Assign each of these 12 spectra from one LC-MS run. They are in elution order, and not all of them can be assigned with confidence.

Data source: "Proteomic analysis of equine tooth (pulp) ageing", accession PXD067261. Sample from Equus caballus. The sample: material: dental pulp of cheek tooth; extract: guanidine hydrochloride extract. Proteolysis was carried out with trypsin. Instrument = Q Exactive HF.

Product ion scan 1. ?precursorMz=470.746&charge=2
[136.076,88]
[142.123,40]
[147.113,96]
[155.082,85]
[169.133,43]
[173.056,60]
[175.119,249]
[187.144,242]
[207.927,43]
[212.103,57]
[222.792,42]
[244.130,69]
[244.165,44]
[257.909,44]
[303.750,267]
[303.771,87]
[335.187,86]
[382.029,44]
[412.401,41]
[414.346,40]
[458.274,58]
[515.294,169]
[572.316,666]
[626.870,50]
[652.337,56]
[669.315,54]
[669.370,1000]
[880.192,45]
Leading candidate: DGVPGGP[Oxidation]GIR [70%]
Measured neutral mass: 939.477 Da
Peak labels: 155.082 is int. PG | 173.056 is b2 | 175.119 is y1 | 212.103 is int. PGG | 244.130 is a3 | 335.187 is y7^2+ | 458.274 is y4 | 515.294 is y5 | 572.316 is y6 | 652.337 is y7-17 | 669.370 is y7

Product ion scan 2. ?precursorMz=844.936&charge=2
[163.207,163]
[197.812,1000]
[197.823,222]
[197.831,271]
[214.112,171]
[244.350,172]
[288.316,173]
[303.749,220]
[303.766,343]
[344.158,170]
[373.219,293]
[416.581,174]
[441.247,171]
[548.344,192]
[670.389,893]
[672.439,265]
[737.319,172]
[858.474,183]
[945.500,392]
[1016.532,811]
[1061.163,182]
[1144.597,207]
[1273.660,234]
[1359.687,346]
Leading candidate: ATRSGAQASSTPLSPTR isolated at M+1 [90%]
Explained intensity: 44%; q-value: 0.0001; Source protein: Prelamin-A/C (LMNA, A0A9L0R6R8); Measured neutral mass: 1687.857 Da (M+1 peak)
Peak labels: 344.158 is int. SGAQ | 373.219 is y3 | 670.389 is y6 | 858.474 is y8 | 945.500 is y9 | 1016.532 is y10 | 1144.597 is y11 | 1359.687 is y14

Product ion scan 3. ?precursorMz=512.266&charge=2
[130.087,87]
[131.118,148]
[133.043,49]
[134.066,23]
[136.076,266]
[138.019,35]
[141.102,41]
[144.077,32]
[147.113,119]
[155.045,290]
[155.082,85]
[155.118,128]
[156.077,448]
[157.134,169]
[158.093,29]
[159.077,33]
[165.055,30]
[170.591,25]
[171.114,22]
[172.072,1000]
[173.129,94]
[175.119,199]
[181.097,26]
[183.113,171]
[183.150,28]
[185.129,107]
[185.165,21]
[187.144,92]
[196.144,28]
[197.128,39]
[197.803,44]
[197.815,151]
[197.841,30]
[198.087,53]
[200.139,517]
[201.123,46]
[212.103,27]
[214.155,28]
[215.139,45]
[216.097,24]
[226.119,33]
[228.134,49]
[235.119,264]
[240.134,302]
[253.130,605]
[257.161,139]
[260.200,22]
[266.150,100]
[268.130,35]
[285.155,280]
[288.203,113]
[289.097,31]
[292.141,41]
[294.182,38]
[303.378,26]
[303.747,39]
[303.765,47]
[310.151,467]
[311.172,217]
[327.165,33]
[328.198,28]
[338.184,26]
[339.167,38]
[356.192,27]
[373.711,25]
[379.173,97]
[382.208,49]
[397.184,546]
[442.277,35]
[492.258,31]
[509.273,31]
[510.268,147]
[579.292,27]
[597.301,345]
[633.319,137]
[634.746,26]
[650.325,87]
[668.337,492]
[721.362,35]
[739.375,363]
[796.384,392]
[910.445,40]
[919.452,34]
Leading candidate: GNLAASLSGPH [99%]
Explained intensity: 67%; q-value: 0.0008; Source protein: Superoxide dismutase [Cu-Zn] (SOD3, A0A9L0SUY6); Measured neutral mass: 1022.517 Da
Peak labels: 144.077 is a2 | 155.045 is b2-17 | 155.082 is int. GP | 156.077 is y1 | 157.134 is int. LA-28 | 159.077 is int. AS | 172.072 is b2 | 173.129 is int. SL-28 | 183.113 is int. SL-18 | 185.129 is int. LA | 200.139 is int. NL-28 | 201.123 is int. SL | 228.134 is int. NL | 235.119 is y2-18 | 253.130 is y2 | 257.161 is a3 | 268.130 is b3-17 | 285.155 is b3 | 292.141 is y3-18 | 310.151 is y3 | 328.198 is a4 | 338.184 is b4-18 | 339.167 is b4-17 | 356.192 is b4 | 379.173 is y4-18 | 397.184 is y4 | 492.258 is y5-18 | 510.268 is y5 | 579.292 is y6-18 | 597.301 is y6 | 650.325 is y7-18 | 668.337 is y7 | 721.362 is y8-18 | 739.375 is y8

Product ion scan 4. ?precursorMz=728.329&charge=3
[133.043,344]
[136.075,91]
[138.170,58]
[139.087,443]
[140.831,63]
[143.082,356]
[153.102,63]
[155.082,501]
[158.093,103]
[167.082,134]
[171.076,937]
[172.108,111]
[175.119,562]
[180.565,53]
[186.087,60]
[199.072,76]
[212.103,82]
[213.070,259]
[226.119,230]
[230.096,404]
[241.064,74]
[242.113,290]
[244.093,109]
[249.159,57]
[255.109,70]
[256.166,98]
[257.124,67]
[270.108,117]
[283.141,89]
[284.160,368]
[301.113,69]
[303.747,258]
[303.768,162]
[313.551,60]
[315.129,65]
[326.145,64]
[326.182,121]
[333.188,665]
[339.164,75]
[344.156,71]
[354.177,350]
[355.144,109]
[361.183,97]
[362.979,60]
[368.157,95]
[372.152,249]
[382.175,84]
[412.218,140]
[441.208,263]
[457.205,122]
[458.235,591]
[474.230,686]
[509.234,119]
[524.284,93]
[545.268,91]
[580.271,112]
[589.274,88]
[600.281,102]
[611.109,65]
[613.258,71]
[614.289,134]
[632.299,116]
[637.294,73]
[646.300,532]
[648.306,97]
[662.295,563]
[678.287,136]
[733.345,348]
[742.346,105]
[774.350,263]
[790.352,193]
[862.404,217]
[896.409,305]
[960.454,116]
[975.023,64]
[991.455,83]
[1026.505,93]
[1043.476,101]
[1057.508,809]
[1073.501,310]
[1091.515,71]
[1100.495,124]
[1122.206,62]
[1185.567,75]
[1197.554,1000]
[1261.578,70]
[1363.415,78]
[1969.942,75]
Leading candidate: GDAGAP[Oxidation]GAP[Oxidation]GSQGAPGLQGMP[Oxidation]GER [50%] or GDAGAP[Oxidation]GAP[Oxidation]GSQGAP[Oxidation]GLQGMPGER [20%]
Measured neutral mass: 2181.965 Da
Peak labels, taking the likeliest candidate: 158.093 is y1-17 | 175.119 is y1 | 226.119 is int. GAP | 242.113 is int. GAP[Oxidation] | 244.093 is b3 | 257.124 is int. QGA | 283.141 is int. GAPG | 301.113 is b4 | 315.129 is int. DAGA | 344.156 is y3-17 | 354.177 is int. QGAP | 361.183 is y3 | 372.152 is b5 | 457.205 is y4-17 | 474.230 is y4 | 613.258 is b8 | 648.306 is y13-18^2+ | 662.295 is y6 | 790.352 is y7 | 960.454 is y9 | 1057.508 is y10 | 1185.567 is y12

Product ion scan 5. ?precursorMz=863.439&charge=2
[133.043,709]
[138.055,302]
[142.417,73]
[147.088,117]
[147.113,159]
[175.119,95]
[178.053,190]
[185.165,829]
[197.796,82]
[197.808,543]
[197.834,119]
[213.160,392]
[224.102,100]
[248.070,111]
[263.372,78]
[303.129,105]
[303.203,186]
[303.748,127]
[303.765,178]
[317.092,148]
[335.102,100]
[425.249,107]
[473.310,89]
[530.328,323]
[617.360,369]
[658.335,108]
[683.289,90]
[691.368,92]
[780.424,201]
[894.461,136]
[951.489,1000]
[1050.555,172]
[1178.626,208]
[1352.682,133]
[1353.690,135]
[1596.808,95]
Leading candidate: VIC[Carbamidomethyl]SSGAVGNYSGGLGVK isolated at M+1 [99%]
Explained intensity: 69%; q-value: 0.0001; Source protein: Methylated-DNA--protein-cysteine methyltransferase (MGMT, A0A9L0RPL9); Measured neutral mass: 1724.863 Da (M+1 peak)
Peak labels: 133.043 is imm. C(cam) | 147.113 is y1 | 185.165 is a2 | 213.160 is b2 | 248.070 is int. C[Carbamidomethyl]S | 303.129 is int. SSGA | 303.203 is y3 | 317.092 is int. C[Carbamidomethyl]SS-18 | 335.102 is int. C[Carbamidomethyl]SS | 473.310 is y5 | 530.328 is y6 | 617.360 is y7 | 780.424 is y8 | 894.461 is y9 | 951.489 is y10 | 1050.555 is y11 | 1178.626 is y13 | 1352.682 is y15 | 1353.690 is y15 iso1

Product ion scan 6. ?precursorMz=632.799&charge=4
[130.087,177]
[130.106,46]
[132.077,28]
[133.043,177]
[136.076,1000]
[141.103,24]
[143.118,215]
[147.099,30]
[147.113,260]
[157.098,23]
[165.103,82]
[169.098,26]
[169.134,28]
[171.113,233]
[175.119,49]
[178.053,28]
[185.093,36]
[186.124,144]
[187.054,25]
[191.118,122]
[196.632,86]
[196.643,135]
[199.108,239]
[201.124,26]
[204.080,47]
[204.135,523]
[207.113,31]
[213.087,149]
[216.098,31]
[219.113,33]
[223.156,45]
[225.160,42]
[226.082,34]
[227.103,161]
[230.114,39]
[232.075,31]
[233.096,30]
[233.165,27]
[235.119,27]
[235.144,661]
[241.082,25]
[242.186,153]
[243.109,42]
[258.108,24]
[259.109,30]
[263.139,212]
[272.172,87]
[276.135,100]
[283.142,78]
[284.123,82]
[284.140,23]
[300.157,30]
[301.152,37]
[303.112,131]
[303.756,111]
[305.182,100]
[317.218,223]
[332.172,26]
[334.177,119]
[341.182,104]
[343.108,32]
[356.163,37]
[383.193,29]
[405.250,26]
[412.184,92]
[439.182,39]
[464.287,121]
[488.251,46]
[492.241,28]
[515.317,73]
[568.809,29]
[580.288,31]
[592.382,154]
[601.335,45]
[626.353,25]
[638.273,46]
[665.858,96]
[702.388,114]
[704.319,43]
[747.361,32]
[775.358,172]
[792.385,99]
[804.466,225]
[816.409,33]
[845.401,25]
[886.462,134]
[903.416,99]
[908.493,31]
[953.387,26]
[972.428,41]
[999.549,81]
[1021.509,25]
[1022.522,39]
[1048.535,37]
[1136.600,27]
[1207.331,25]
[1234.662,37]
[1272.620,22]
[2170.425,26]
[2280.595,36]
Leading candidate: LKPEPDAQC[Carbamidomethyl]AAFQEDPDKFLGK, carrying an aluminium ion in place of three protons (+23.958 Da) at an undetermined site [90%]
Measured neutral mass: 2527.167 Da
Peak labels: 130.087 is y1-17 | 133.043 is imm. C(cam) | 147.113 is y1 | 186.124 is y2-18 | 204.135 is y2 | 225.160 is b2-17 | 242.186 is b2 | 284.123 is int. PDA | 303.112 is int. C[Carbamidomethyl]AA | 317.218 is y3 | 341.182 is int. PDK | 412.184 is int. PDAQ | 464.287 is y4 | 488.251 is int. PDKF | 492.241 is b4 | 580.288 is y10-17^2+ | 592.382 is y5 | 601.335 is int. PDKFL | 704.319 is b6 | 747.361 is a7 | 775.358 is b7 | 804.466 is y7 | 903.416 is b8 | 1048.535 is y9

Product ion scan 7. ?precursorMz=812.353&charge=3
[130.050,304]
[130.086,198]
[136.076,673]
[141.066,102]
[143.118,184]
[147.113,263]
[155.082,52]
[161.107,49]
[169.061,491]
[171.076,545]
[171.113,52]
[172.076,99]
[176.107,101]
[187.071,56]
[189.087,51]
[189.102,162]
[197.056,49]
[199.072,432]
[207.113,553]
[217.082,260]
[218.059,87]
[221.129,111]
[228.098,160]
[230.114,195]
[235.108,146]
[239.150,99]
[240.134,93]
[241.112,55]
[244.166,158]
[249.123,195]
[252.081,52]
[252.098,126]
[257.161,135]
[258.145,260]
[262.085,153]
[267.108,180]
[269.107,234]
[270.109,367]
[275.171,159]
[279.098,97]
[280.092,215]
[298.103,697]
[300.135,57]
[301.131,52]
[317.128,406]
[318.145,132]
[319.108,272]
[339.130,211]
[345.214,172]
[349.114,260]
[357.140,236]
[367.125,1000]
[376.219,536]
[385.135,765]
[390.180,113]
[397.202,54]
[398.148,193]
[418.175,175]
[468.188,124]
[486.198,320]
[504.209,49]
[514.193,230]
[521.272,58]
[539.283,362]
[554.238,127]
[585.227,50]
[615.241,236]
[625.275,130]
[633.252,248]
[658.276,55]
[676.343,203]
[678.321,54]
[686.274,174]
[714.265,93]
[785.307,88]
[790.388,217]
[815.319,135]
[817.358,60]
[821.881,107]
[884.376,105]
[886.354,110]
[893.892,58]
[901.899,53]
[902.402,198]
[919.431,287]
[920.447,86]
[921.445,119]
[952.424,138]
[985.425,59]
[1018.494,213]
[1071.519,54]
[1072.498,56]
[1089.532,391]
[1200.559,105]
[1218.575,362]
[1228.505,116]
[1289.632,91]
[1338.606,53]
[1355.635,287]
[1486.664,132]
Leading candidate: no confident match
Measured neutral mass: 2434.037 Da

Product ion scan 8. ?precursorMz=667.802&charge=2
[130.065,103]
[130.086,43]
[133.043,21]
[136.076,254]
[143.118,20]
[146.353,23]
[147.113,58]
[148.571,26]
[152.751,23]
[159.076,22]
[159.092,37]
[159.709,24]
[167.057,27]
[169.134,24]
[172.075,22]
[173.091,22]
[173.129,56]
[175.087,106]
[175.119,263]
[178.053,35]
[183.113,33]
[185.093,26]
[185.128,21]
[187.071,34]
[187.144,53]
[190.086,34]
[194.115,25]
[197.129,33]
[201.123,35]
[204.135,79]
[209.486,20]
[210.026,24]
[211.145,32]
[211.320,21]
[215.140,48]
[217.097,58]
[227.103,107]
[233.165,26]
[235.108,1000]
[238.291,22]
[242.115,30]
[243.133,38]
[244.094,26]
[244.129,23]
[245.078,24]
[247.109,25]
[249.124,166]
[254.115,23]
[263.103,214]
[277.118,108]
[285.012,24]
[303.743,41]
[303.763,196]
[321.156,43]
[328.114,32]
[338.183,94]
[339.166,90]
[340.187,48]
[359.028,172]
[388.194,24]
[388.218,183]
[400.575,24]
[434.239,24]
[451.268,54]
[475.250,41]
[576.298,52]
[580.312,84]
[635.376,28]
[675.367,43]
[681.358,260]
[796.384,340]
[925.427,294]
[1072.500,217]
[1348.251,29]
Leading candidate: DFFEDTELYR [99%]
Explained intensity: 58%; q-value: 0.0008; Source protein: Histidine-rich glycoprotein (hrg, A0A915VF08); Measured neutral mass: 1333.589 Da
Peak labels: 136.076 is imm. Y | 175.119 is y1 | 215.140 is int. EL-28 | 235.108 is a2 | 243.133 is int. EL | 245.078 is int. ED | 249.124 is int. FE-28 | 263.103 is b2 | 277.118 is int. FE | 321.156 is y2-17 | 338.183 is y2 | 434.239 is y3-17 | 451.268 is y3 | 580.312 is y4 | 681.358 is y5 | 796.384 is y6 | 925.427 is y7 | 1072.500 is y8

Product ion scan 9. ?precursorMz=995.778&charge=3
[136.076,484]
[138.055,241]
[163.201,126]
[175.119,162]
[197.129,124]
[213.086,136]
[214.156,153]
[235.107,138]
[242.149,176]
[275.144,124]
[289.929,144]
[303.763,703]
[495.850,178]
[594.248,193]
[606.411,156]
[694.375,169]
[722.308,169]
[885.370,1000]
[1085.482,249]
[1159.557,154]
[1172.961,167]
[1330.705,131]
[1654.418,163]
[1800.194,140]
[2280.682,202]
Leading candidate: QLIIEDPYYGNDSDFETVYQQC[Carbamidomethyl]MR isolated at M+1 [90%]
Explained intensity: 50%; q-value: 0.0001; Source protein: Low molecular weight phosphotyrosine protein phosphatase (ACP1, F6RLF4); Measured neutral mass: 2984.312 Da (M+1 peak)
Peak labels: 136.076 is imm. Y | 175.119 is y1 | 213.086 is int. DP | 214.156 is a2 | 242.149 is b2 | 594.248 is y4 | 694.375 is b6-18 | 722.308 is y5 | 885.370 is y6 | 1085.482 is y8

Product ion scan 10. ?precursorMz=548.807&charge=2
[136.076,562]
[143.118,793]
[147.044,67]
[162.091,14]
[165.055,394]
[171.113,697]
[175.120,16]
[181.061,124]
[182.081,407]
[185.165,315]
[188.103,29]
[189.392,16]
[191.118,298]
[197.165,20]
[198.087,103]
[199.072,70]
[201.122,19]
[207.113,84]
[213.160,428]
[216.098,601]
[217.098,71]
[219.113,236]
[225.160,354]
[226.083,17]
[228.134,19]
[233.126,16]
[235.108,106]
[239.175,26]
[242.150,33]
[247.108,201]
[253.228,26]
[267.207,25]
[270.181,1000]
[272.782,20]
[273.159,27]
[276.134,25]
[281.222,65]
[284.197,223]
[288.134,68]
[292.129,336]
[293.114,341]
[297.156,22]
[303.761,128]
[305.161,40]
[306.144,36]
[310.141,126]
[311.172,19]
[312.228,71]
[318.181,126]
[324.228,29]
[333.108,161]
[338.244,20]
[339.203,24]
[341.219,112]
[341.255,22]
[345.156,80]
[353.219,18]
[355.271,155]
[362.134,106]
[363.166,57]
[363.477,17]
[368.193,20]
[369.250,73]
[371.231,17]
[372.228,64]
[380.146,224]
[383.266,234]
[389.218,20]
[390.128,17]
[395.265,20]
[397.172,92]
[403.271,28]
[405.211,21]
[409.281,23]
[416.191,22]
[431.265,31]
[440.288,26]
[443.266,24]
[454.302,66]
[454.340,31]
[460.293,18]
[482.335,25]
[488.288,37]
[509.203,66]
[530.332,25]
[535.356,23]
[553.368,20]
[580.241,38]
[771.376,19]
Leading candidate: GLVLVAFSQY [99%]
Explained intensity: 73%; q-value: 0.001; Source protein: Albumin (ALB, P35747); Measured neutral mass: 1095.599 Da
Peak labels: 136.076 is imm. Y | 143.118 is a2 | 171.113 is b2 | 182.081 is y1 | 185.165 is int. LV-28 | 188.103 is int. SQ-28 | 191.118 is int. AF-28 | 198.087 is int. SQ-18 | 207.113 is int. FS-28 | 213.160 is int. LV | 216.098 is int. SQ | 217.098 is int. FS-18 | 219.113 is int. AF | 235.108 is int. FS | 270.181 is b3 | 284.197 is int. LVA | 288.134 is int. AFS-18 | 292.129 is y2-18 | 293.114 is y2-17 | 306.144 is int. AFS | 310.141 is y2 | 312.228 is int. VLV | 318.181 is int. VAF | 345.156 is int. FSQ-18 | 355.271 is a4 | 363.166 is int. FSQ | 380.146 is y3-17 | 383.266 is b4 | 397.172 is y3 | 405.211 is int. VAFS | 431.265 is int. LVAF | 454.340 is a5 | 482.335 is b5 | 535.356 is b6-18 | 553.368 is b6

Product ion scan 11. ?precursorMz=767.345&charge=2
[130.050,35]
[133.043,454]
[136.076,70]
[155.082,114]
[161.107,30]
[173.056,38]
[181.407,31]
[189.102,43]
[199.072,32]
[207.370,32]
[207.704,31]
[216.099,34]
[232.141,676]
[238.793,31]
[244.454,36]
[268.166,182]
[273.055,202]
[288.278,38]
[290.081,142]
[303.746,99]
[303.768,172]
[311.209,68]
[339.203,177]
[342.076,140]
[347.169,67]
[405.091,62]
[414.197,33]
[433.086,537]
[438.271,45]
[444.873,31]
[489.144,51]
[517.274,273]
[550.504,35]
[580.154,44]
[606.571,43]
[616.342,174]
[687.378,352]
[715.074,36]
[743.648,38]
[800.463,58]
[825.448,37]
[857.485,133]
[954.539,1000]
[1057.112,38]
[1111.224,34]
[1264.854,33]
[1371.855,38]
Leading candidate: C[Pyro-carbamidomethyl]EC[Carbamidomethyl]FPGLAVGLDGR [75%]
Measured neutral mass: 1532.675 Da
Peak labels: 133.043 is imm. C(cam) | 155.082 is int. PG | 173.056 is int. DG | 232.141 is y2 | 268.166 is int. PGL | 273.055 is b2 | 290.081 is int. EC[Carbamidomethyl] | 339.203 is int. PGLA | 347.169 is y3 | 405.091 is a3 | 433.086 is b3 | 438.271 is int. PGLAV | 517.274 is y5 | 580.154 is b4 | 616.342 is y6 | 687.378 is y7 | 800.463 is y8 | 857.485 is y9 | 954.539 is y10

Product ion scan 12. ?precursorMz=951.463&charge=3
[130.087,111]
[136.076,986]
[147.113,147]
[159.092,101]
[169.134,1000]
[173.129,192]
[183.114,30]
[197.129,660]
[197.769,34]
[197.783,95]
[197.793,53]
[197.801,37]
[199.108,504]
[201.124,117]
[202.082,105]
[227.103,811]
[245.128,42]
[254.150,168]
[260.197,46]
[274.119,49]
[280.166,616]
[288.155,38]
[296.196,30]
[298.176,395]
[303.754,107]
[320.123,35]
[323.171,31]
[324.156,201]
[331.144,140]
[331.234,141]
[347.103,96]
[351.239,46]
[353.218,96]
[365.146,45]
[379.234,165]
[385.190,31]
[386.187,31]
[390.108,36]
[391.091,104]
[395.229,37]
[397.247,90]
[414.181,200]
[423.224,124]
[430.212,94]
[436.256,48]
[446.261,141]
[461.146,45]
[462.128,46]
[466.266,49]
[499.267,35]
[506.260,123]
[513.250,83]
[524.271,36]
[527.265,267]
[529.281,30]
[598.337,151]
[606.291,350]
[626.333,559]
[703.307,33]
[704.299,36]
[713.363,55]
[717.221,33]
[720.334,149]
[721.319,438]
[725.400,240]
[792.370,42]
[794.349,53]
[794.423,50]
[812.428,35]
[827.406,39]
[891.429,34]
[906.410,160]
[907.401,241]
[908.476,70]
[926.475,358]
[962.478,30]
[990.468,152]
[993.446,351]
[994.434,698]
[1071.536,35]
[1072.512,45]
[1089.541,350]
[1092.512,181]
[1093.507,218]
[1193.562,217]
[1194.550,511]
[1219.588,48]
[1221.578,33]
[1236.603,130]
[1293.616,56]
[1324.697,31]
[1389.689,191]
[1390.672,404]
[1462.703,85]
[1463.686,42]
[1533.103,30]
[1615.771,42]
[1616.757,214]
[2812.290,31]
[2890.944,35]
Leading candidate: VPVGC[Carbamidomethyl]LVSNYFPEPVTVSWN[Deamidated]C[Carbamidomethyl]DALK [95%]
Explained intensity: 81%; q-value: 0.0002; Source protein: Immunoglobulin heavy constant mu (IGHM, H9GZQ9); Measured neutral mass: 2851.367 Da
Peak labels: 130.087 is y1-17 | 136.076 is imm. Y | 147.113 is y1 | 159.092 is imm. W | 169.134 is a2 | 173.129 is int. VT-28 | 183.114 is int. VT-18 | 197.129 is b2 | 199.108 is int. PE-28 | 201.124 is int. VT | 202.082 is int. SN | 227.103 is int. PE | 245.128 is int. FP | 254.150 is int. PVG | 260.197 is y2 | 274.119 is int. SW | 280.166 is int. PVT-18 | 288.155 is int. TVS | 296.196 is b3 | 298.176 is int. PVT | 324.156 is int. PEP | 331.144 is int. GC[Carbamidomethyl]L | 331.234 is y3 | 347.103 is int. C[Carbamidomethyl]DA | 353.218 is b4 | 365.146 is int. SNY | 391.091 is int. N[Deamidated]C[Carbamidomethyl]D | 397.247 is int. PVTV | 414.181 is int. PVGC[Carbamidomethyl] | 423.224 is int. PEPV | 430.212 is int. VGC[Carbamidomethyl]L | 446.261 is y4 | 462.128 is int. N[Deamidated]C[Carbamidomethyl]DA | 513.250 is b5 | 524.271 is int. PEPVT | 527.265 is int. PVGC[Carbamidomethyl]L | 598.337 is a6 | 606.291 is y5 | 626.333 is b6 | 703.307 is y6-18 | 721.319 is y6 | 725.400 is b7 | 794.423 is b8-18 | 812.428 is b8 | 907.401 is y7 | 926.475 is b9 | 994.434 is y8 | 1071.536 is b10-18 | 1072.512 is b10-17 | 1089.541 is b10 | 1093.507 is y9 | 1194.550 is y10 | 1219.588 is b11-17 | 1236.603 is b11 | 1293.616 is y11 | 1390.672 is y12 | 1462.703 is b13 | 1616.757 is y14